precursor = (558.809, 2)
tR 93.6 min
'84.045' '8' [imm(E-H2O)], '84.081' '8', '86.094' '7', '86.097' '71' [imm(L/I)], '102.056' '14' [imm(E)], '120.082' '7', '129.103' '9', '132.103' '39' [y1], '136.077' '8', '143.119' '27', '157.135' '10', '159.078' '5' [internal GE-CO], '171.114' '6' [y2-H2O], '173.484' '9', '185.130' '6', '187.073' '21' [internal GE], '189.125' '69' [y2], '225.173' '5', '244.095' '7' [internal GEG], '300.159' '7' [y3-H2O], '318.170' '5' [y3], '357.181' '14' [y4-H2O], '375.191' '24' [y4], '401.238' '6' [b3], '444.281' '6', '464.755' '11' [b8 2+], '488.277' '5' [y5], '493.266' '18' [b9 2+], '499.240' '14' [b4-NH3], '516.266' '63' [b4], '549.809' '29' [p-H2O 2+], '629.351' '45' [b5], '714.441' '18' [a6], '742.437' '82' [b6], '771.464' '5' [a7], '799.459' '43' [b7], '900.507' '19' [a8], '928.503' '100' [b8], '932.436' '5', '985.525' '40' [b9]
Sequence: RLMDLLGEGL (very strong)
PTMs: none
Chemical formula: C48H85N13O15S
Backbone bonds with an ion: 7 of 9
Source protein: Arginine--tRNA ligase, cytoplasmic (RARS1, P54136)
Taxon: Homo sapiens
Measured neutral mass: 1115.603 Da
Residues whose order the peaks leave open: R1-M3

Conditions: Source organism: Homo sapiens. Conditions of this sample: run type: fraction series; strain: SK-N-MC expressing HLA-A*02:01; material: cells; health: Ewing sarcoma; treatment: interferon gamma; dose: 100 IU/mL; time: 24 h; extract: HLA class I peptides (bb7.2 immunoprecipitation); fraction: 4. The samples were not digested with a protease. Acquisition: HCD on Orbitrap Fusion.